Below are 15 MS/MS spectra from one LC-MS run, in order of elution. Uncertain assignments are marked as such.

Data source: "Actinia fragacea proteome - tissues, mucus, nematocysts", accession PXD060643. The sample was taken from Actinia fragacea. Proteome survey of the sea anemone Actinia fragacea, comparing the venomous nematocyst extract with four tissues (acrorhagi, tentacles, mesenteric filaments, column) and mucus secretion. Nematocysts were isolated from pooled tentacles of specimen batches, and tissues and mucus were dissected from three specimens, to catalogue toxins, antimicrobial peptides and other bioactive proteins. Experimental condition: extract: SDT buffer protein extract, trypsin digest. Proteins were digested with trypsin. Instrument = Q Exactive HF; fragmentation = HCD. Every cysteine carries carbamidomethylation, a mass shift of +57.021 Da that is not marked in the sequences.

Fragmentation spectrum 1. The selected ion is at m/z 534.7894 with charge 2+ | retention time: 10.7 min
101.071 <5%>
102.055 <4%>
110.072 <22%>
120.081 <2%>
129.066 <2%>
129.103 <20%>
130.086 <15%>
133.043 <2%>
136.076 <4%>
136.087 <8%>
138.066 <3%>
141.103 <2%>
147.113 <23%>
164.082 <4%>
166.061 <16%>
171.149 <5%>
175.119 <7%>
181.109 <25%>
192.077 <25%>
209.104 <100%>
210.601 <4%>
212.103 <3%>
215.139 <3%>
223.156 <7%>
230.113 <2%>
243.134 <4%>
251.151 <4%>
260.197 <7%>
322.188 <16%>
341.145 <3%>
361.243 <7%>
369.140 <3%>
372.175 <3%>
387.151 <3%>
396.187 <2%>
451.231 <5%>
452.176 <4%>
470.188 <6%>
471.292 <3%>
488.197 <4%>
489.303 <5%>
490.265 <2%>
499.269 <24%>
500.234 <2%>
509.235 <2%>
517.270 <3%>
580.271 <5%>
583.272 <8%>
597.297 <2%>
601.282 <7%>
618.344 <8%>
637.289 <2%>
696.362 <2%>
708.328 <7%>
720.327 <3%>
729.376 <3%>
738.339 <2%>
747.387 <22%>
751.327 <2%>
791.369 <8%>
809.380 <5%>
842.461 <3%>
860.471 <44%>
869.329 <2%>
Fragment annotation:
147.113  y1
618.344  y5
747.387  y6
860.471  y7
209.104  b2
322.188  b3
451.231  b4
129.103  y1-H2O
130.086  y1-NH3
729.376  y6-H2O
842.461  y7-H2O
181.109  a2
215.139  TI internal
243.134  LE internal
101.071  imm. Q
102.055  imm. E
110.072  imm. H
ID: HALETIEQK (tentative, 55%); alternatively AHLETIEQK (speculative, 5%)

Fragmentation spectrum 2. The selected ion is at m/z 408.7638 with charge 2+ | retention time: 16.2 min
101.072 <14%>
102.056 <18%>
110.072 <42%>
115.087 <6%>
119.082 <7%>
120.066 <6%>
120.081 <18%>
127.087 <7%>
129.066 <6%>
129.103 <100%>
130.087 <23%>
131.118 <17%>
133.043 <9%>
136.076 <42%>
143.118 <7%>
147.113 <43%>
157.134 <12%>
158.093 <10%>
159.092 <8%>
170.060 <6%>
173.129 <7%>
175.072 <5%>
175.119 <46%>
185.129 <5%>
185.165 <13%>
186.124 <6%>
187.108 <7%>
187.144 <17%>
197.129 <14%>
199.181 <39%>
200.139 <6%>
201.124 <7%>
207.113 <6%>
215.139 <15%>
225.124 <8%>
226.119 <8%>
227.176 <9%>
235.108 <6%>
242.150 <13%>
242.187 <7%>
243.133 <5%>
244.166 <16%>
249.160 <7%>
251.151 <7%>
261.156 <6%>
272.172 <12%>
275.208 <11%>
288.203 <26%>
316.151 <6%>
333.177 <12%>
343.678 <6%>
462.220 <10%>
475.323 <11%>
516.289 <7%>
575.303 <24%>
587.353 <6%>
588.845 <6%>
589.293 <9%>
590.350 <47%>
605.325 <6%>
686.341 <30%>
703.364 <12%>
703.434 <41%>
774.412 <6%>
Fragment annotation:
147.113  y1
275.208  y2
475.323  y4
590.350  y5
703.434  y6
227.176  b2
129.103  y1-H2O
130.087  y1-NH3
199.181  a2
316.151  LDS internal
ID: ILDSLKK (tentative, 45%); alternatively IIDSLKK (speculative, 15%); alternatively LIDSLKK (speculative, 15%)

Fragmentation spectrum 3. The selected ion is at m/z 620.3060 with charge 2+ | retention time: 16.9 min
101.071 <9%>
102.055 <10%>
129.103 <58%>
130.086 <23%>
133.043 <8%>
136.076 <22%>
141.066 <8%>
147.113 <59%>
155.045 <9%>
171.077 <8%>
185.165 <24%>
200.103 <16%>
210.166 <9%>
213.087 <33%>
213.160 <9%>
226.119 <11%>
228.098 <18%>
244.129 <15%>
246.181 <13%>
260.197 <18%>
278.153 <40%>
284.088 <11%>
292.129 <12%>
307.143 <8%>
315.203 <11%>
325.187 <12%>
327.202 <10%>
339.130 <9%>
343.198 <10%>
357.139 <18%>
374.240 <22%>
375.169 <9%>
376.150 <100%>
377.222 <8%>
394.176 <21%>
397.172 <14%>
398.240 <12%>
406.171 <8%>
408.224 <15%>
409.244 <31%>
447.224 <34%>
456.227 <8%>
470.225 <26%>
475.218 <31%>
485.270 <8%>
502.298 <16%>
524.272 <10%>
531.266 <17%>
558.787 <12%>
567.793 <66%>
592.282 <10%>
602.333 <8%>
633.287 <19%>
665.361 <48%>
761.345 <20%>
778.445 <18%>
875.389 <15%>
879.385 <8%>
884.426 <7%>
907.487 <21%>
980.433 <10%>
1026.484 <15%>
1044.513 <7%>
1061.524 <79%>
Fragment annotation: -
ID: unknown

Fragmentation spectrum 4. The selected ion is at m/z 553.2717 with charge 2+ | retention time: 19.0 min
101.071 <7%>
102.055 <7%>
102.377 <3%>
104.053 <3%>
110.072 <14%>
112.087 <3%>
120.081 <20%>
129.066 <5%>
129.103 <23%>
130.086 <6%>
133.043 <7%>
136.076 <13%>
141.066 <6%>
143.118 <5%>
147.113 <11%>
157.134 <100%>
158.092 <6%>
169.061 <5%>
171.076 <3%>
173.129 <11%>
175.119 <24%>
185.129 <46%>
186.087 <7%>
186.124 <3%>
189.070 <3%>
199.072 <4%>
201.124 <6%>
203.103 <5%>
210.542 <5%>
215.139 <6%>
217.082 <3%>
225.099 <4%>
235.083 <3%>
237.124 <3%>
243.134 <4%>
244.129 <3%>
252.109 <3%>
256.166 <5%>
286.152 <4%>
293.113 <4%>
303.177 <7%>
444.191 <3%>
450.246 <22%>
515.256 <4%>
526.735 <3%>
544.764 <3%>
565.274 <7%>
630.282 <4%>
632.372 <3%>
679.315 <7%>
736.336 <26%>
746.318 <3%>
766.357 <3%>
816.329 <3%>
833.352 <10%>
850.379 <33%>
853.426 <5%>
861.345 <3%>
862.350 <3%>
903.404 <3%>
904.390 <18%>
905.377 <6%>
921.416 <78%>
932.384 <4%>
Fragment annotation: -
ID: unknown

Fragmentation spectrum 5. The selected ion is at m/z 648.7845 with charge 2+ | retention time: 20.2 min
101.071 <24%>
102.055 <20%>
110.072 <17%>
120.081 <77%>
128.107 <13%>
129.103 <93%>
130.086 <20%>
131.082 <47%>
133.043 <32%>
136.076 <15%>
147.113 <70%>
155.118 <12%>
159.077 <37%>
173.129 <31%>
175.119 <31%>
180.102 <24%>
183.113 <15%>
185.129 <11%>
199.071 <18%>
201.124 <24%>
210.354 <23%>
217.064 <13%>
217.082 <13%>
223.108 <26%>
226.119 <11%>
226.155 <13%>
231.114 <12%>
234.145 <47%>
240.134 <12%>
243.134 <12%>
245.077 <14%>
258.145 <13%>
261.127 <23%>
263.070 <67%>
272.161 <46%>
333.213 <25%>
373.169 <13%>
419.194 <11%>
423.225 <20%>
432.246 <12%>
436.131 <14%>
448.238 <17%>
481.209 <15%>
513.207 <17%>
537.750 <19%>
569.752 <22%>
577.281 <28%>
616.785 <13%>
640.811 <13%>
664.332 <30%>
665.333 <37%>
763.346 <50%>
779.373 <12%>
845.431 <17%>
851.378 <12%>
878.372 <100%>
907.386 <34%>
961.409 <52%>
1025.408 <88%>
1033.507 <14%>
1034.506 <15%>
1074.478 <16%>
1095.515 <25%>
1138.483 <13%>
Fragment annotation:
147.113  y1
234.145  y2
333.213  y3
448.238  y4
577.281  y5
763.346  y7
878.372  y8
1025.408  y9
513.207  y9^2+
1138.483  y10
569.752  y10^2+
159.077  b2
272.161  b3
419.194  b4
129.103  y1-H2O
130.086  y1-NH3
373.169  y7-H2O^2+
961.409  y9-CH4SO
481.209  y9-CH4SO^2+
537.750  y10-CH4SO^2+
131.082  a2
616.785  prec-CH4SO^2+
102.055  imm. E
ID: SAIM(ox)DGEEDVSK (firm, 99%)
Cleavages seen: 9 of 11
Residues whose order the peaks leave open: S1-A2, G6-E7

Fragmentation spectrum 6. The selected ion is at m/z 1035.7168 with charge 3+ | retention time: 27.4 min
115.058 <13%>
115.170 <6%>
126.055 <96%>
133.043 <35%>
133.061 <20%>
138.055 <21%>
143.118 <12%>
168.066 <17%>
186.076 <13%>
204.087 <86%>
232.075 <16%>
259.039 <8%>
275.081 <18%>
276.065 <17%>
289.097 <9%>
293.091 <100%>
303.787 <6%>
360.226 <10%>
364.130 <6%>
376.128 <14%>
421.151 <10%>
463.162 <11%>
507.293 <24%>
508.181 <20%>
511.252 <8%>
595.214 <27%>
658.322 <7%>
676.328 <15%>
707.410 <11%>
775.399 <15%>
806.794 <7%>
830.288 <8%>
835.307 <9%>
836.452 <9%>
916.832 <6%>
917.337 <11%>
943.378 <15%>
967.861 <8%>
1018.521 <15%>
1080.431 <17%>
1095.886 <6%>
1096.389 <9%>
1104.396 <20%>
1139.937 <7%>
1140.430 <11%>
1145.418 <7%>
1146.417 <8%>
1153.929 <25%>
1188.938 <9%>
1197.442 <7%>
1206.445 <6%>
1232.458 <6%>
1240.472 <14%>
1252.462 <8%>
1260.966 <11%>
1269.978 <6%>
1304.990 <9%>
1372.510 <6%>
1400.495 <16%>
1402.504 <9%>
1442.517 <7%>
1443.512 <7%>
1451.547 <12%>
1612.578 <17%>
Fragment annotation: -
ID: none found

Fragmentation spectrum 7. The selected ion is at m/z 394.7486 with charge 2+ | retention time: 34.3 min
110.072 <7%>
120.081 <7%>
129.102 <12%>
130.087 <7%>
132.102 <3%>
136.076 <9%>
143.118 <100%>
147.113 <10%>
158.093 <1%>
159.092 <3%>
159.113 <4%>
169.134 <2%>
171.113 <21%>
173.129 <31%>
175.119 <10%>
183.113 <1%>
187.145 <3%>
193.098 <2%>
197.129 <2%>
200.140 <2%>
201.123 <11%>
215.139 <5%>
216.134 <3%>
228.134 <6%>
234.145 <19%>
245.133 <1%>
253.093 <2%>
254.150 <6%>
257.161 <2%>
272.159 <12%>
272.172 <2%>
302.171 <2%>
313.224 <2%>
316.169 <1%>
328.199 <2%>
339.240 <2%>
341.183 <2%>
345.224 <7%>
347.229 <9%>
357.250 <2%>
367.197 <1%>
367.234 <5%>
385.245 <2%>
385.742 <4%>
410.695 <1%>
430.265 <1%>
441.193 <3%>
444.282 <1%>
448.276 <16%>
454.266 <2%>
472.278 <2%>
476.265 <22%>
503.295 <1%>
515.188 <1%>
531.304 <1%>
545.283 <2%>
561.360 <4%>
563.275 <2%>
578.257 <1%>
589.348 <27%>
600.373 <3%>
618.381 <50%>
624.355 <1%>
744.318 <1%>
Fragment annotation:
147.113  y1
234.145  y2
347.229  y3
448.276  y4
561.360  y5
618.381  y6
171.113  b2
228.134  b3
129.102  y1-H2O
130.087  y1-NH3
216.134  y2-H2O
430.265  y4-H2O
600.373  y6-H2O
143.118  a2
200.140  a3
385.742  prec-H2O^2+
173.129  LS-CO internal
183.113  LS-H2O internal
187.145  IT-CO internal
197.129  IT-H2O internal
201.123  LS internal
215.139  IT internal
254.150  GIT-H2O internal
272.159  GIT internal
302.171  TLS internal
385.245  LGIT internal
ID: GLGITLSK (good, 95%)
Cleavages seen: 6 of 7
Residues whose order the peaks leave open: G1-L2

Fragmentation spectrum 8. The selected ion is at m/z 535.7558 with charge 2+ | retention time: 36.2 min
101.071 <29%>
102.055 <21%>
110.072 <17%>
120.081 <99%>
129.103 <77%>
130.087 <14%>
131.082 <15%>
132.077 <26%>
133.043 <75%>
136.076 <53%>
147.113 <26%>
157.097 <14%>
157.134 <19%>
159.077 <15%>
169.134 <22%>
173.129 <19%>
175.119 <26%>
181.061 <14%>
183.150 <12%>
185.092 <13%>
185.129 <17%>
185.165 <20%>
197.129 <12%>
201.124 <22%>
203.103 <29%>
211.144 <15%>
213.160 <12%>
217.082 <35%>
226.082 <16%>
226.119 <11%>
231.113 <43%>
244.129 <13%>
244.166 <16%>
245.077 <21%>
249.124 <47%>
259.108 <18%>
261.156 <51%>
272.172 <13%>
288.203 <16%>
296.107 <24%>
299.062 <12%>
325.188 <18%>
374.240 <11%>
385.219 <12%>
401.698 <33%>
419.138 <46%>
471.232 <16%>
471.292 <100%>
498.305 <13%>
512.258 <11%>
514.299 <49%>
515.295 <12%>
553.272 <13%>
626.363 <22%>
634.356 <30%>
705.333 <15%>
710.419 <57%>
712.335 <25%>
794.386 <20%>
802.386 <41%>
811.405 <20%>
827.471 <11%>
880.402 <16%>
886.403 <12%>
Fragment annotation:
147.113  y1
261.156  y2
374.240  y3
471.292  y4
634.356  y5
794.386  y6
471.232  y7^2+
129.103  y1-H2O
130.087  y1-NH3
244.129  y2-NH3
259.108  b2-H2O
419.138  b3-H2O
102.055  a1
249.124  a2
325.188  PLN internal
120.081  imm. F
133.043  imm. C(cam)
136.076  imm. Y
ID: EFCYPLNK (firm, 99%)
Cleavages seen: 7 of 7
Residues whose order the peaks leave open: none
Looks chimeric with: LRDLQQNFDAQVAEHAER (4+, m/z 535.77): y1 175.119, b3 385.219, b4 498.305, y4 512.258, b5 626.363, y6 712.335, y7 811.405

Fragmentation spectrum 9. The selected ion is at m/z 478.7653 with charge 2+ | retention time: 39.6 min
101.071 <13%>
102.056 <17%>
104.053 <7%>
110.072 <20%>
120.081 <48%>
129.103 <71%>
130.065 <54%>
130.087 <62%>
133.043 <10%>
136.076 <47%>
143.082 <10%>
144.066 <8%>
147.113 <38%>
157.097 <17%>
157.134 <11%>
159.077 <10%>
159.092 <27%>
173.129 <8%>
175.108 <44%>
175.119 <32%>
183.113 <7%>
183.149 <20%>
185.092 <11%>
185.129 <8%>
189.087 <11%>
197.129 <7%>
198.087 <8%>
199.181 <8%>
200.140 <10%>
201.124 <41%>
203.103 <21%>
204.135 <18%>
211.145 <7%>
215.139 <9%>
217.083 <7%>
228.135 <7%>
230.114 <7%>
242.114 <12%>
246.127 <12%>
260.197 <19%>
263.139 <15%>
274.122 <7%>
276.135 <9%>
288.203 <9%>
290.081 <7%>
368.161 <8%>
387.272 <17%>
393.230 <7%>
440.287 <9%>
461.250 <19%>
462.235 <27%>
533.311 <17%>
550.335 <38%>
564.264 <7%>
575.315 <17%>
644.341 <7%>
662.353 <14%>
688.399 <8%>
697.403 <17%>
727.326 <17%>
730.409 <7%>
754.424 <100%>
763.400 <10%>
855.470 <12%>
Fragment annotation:
175.119  y1
288.203  y2
387.272  y3
550.335  y4
697.403  y5
754.424  y6
855.470  y7
203.103  b2
533.311  y4-NH3
185.092  b2-H2O
242.114  b3-H2O
175.108  a2
368.161  GFY internal
120.081  imm. F
136.076  imm. Y
ID: TTGFYVIR (firm, 99%)
Cleavages seen: 7 of 7
Residues whose order the peaks leave open: none

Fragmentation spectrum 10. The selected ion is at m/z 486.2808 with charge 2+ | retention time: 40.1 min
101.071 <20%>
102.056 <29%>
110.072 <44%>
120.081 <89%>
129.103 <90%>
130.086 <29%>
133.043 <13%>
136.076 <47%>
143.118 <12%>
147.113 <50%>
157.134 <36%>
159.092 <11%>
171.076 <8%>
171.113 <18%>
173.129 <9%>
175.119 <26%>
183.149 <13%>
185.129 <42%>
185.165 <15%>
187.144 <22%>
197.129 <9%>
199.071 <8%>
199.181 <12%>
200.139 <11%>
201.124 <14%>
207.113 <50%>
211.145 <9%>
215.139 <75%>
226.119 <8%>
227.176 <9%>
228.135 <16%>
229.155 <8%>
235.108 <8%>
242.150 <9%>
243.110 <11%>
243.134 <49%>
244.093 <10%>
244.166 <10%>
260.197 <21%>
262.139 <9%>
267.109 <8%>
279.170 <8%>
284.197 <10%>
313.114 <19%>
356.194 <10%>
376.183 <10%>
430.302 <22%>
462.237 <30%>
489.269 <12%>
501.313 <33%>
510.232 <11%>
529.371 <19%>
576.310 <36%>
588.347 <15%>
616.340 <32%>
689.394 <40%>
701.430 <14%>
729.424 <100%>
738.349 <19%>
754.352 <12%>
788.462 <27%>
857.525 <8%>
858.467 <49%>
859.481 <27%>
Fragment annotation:
175.119  y1
501.313  y4
616.340  y5
729.424  y6
858.467  y7
243.134  b2
215.139  a2
101.071  imm. Q
102.056  imm. E
ID: IELDQVVR (good, 85%)
Cleavages seen: 5 of 7
Residues whose order the peaks leave open: Q5-V7

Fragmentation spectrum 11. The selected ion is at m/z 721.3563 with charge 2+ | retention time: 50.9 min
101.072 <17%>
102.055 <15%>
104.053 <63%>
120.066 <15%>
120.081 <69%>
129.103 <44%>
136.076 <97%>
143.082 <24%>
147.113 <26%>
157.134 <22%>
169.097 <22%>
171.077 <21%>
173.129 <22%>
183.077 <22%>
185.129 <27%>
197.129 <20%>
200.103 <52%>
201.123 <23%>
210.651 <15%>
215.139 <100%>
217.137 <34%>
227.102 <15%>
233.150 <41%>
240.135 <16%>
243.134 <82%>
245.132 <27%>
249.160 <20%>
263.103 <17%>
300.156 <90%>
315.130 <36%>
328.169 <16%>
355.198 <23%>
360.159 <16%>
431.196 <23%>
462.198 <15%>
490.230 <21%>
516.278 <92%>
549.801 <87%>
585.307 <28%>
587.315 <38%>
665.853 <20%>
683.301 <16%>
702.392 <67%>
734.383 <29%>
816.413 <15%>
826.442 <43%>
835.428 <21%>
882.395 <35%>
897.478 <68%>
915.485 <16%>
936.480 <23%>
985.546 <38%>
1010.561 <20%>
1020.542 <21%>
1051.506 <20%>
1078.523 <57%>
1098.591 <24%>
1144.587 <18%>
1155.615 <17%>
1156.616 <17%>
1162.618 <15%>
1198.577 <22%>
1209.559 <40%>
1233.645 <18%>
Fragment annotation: -
ID: not identified

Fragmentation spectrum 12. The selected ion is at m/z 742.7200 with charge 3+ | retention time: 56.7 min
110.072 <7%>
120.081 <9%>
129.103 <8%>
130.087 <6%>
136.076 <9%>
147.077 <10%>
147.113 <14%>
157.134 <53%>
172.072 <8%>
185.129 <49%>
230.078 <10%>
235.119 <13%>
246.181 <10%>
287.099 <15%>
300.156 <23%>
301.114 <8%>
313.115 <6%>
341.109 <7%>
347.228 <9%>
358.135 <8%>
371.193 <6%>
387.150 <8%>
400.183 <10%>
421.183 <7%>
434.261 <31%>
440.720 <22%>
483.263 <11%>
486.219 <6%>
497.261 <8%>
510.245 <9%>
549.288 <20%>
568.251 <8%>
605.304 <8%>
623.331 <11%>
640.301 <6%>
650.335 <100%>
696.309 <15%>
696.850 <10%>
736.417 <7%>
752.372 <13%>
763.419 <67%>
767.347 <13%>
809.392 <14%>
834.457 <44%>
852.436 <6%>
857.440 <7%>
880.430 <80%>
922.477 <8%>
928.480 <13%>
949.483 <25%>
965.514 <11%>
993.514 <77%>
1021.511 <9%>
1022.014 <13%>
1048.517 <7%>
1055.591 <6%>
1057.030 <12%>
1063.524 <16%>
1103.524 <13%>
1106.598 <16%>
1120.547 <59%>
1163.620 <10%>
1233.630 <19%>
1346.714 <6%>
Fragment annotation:
147.113  y1
246.181  y2
347.228  y3
434.261  y4
549.288  y5
650.335  y6
763.419  y7
834.457  y8
949.483  y9
1063.524  y10
1120.547  y11
1233.630  y12
1346.714  y13
928.480  y17^2+
1021.511  y19^2+
1057.030  y20^2+
185.129  b2
300.156  b3
371.193  b4
605.304  b6
752.372  b7
880.430  b8
440.720  b8^2+
993.514  b9
497.261  b9^2+
1106.598  b10
1163.620  b11
696.850  b13^2+
129.103  y1-H2O
130.087  y1-NH3
1103.524  y11-NH3
1048.517  y20-NH3^2+
157.134  a2
852.436  a8
965.514  a9
172.072  GN internal
230.078  ND internal
235.119  PH internal
287.099  GND internal
301.114  NDA internal
358.135  GNDA internal
400.183  LGND internal
421.183  DAPH internal
510.245  PHFQ internal
623.331  PHFQI internal
736.417  PHFQIL internal
110.072  imm. H
120.081  imm. F
1022.014  y19^2+ isotope
ID: IADAPHFQILGNDAITDSTVK (firm, 99%)
Cleavages seen: 19 of 20
Residues whose order the peaks leave open: P5-H6

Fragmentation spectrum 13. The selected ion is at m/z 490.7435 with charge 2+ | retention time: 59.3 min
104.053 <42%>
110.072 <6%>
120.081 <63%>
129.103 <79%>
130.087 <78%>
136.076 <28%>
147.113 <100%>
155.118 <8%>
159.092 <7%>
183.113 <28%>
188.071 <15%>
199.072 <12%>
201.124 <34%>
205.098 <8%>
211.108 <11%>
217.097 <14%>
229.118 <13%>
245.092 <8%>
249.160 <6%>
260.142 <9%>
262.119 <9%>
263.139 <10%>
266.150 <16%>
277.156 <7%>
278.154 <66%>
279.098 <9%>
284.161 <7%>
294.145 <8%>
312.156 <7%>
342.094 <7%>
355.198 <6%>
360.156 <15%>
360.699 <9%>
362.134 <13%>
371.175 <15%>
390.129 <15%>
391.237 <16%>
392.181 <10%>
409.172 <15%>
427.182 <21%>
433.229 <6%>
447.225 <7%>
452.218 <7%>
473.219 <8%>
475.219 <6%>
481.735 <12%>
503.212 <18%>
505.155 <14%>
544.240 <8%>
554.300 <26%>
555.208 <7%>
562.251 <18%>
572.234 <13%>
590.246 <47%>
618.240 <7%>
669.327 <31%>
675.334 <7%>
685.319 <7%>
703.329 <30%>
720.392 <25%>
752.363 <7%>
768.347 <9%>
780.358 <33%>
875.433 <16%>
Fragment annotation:
147.113  y1
278.154  y2
752.363  y6
433.229  y7^2+
229.118  b2
360.156  b3
703.329  b6
129.103  y1-H2O
130.087  y1-NH3
260.142  y2-H2O
211.108  b2-H2O
685.319  b6-H2O
201.124  a2
675.334  a6
481.735  prec-H2O^2+
475.219  MLET internal
104.053  imm. M
ID: DLMLETMK (tentative, 60%)

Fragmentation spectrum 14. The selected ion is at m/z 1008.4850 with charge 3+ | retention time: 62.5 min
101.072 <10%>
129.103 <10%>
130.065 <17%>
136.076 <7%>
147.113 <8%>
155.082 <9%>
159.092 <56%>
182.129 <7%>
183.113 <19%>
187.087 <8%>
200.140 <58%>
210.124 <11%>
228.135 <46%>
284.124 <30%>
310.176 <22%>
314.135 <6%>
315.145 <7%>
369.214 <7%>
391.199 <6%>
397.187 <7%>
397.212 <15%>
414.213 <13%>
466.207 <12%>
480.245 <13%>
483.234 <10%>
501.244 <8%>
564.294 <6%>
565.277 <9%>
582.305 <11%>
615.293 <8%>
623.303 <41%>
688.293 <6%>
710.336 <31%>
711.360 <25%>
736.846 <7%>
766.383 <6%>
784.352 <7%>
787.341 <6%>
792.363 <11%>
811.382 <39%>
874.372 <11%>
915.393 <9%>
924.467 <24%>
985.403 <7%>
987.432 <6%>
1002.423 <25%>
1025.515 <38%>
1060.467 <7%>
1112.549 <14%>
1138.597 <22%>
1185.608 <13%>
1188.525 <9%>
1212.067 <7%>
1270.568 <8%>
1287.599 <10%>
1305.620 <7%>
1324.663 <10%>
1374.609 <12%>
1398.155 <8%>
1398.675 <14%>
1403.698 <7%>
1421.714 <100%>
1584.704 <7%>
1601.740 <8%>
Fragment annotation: -
ID: not identified

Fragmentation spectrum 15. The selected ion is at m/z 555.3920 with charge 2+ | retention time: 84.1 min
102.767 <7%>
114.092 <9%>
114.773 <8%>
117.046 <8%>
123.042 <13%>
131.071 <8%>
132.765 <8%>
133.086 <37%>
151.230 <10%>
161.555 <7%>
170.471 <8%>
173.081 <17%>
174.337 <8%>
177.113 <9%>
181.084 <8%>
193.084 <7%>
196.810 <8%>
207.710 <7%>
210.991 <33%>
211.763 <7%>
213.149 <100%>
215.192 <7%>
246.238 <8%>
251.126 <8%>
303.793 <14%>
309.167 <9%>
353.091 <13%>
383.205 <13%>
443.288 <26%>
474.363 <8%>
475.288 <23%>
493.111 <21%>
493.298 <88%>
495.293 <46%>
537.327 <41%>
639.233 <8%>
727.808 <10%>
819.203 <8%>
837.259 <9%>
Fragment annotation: -
ID: no peptide assigned